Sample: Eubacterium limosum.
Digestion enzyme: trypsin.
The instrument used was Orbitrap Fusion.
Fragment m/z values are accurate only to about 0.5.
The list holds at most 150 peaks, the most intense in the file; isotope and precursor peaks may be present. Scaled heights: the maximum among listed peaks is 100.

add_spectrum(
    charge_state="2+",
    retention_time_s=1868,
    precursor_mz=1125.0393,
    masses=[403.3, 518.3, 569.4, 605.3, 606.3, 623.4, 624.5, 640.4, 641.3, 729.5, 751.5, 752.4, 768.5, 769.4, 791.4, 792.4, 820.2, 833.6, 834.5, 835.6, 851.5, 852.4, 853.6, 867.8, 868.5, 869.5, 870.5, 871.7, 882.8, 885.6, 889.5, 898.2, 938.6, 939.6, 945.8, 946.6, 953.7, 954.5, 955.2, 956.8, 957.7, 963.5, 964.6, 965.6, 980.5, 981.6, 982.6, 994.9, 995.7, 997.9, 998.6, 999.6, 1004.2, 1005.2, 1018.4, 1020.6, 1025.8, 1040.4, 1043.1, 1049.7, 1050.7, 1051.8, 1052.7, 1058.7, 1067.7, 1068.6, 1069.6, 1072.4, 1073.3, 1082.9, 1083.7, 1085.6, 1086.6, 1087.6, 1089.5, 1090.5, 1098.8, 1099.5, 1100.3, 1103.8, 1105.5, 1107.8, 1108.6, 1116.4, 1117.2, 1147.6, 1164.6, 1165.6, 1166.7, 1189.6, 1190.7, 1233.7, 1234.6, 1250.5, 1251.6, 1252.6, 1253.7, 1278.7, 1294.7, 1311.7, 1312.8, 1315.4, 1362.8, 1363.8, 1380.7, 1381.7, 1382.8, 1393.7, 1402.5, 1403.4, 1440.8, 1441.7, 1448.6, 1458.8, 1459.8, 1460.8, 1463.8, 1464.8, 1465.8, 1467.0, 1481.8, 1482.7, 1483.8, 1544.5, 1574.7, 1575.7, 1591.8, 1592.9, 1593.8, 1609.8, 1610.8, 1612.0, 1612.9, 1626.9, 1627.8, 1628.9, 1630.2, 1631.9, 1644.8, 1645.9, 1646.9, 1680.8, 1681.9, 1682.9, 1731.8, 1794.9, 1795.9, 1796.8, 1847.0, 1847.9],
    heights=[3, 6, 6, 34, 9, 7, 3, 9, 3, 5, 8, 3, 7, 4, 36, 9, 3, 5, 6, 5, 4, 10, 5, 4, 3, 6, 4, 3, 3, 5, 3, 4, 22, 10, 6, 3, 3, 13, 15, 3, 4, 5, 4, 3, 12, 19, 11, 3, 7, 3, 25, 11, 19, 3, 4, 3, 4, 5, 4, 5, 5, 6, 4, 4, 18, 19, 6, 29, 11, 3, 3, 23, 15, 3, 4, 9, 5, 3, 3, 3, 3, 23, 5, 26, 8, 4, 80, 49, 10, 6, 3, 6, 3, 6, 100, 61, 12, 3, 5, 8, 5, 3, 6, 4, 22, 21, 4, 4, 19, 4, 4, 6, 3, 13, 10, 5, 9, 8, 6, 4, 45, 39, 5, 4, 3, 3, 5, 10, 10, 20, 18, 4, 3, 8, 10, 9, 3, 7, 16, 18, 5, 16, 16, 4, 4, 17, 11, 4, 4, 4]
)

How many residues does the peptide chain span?
19 residues in total.

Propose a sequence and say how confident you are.
IEVLNAQTESPEFWSDQQK
Confidence: confident, 99%

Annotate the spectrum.
403.3 [y3] | 518.3 [y4] | 569.4 [b5] | 605.3 [y5] | 606.3 [y5 13C] | 623.4 [b6-NH3] | 624.5 [b6-NH3 13C] | 640.4 [b6] | 641.3 [b6 13C] | 751.5 [b7-NH3] | 752.4 [b7-NH3 13C] | 768.5 [b7] | 769.4 [b7 13C] | 791.4 [y6] | 792.4 [y6 13C] | 851.5 [b8-H2O] | 852.4 [b8-NH3] | 853.6 [b8-NH3 13C] | 869.5 [b8] | 870.5 [b8 13C] | 938.6 [y7] | 939.6 [y7 13C] | 954.5 [y16²⁺] | 980.5 [b9-H2O] | 981.6 [b9-NH3] | 982.6 [b9-NH3 13C] | 998.6 [b9] | 999.6 [b9 13C] | 1004.2 [y17²⁺] | 1067.7 [y8 or b10-H2O] | 1068.6 [b10-NH3 or y18²⁺] | 1085.6 [b10] | 1086.6 [b10 13C] | 1116.4 [parent-H2O²⁺] | 1147.6 [y9-NH3] | 1164.6 [y9] | 1165.6 [y9 13C] | 1251.6 [y10] | 1252.6 [y10 13C] | 1294.7 [b12-NH3] | 1311.7 [b12] | 1312.8 [b12 13C] | 1380.7 [y11] | 1381.7 [y11 13C] | 1440.8 [b13-H2O] | 1441.7 [b13-NH3] | 1458.8 [b13] | 1459.8 [b13 13C] | 1463.8 [y12-H2O] | 1481.8 [y12] | 1482.7 [y12 13C] | 1591.8 [y13-H2O] | 1609.8 [y13] | 1610.8 [y13 13C] | 1627.8 [b14-NH3] | 1628.9 [b14-NH3 13C] | 1644.8 [b14] | 1645.9 [b14 13C] | 1680.8 [y14] | 1681.9 [y14 13C] | 1731.8 [b15] | 1794.9 [y15] | 1795.9 [y15 13C] | 1847.0 [b16] | 1847.9 [b16 13C]